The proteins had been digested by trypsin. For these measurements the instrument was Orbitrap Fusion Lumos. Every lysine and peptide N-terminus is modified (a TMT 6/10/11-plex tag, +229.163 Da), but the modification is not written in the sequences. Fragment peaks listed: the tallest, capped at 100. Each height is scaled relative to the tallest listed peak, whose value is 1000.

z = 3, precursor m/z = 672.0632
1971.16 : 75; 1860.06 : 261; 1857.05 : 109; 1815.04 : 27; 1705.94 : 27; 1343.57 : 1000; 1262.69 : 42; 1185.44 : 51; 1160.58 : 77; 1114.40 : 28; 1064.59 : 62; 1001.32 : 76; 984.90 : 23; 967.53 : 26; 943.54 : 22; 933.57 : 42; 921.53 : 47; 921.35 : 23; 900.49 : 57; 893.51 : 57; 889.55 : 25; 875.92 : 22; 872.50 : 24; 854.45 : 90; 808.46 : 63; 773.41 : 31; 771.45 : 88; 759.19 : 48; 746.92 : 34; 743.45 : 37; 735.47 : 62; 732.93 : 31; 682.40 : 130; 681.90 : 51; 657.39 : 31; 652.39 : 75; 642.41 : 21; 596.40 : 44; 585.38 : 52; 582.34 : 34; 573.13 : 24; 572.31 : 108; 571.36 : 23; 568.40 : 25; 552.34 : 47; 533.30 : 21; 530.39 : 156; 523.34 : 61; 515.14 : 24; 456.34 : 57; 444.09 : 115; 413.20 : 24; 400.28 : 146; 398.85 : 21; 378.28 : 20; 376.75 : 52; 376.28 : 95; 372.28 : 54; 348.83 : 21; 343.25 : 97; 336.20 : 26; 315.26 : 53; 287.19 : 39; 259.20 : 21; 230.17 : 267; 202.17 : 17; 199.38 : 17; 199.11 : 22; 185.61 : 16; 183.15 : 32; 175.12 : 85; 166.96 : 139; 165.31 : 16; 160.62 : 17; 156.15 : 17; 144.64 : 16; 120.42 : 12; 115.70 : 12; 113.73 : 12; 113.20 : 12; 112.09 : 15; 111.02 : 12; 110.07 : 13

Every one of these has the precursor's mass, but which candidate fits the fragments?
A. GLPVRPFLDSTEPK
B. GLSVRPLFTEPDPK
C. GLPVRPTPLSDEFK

GLPVRPTPLSDEFK, choice C.

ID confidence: 99%
Ion assignments: 376.28 (y1); 523.34 (y2); 652.39 (y3); 854.45 (y5); 967.53 (y6); 1064.59 (y7); 1262.69 (y9); 287.19 (b1); 400.28 (b2); 596.40 (b4); 376.75 (b5++); 681.90 (b11++); 735.47 (b5-NH3); 933.57 (b7-NH3); 259.20 (a1); 372.28 (a2); 568.40 (a4); 112.09 (immonium R-NH3); 230.17 (intact tag)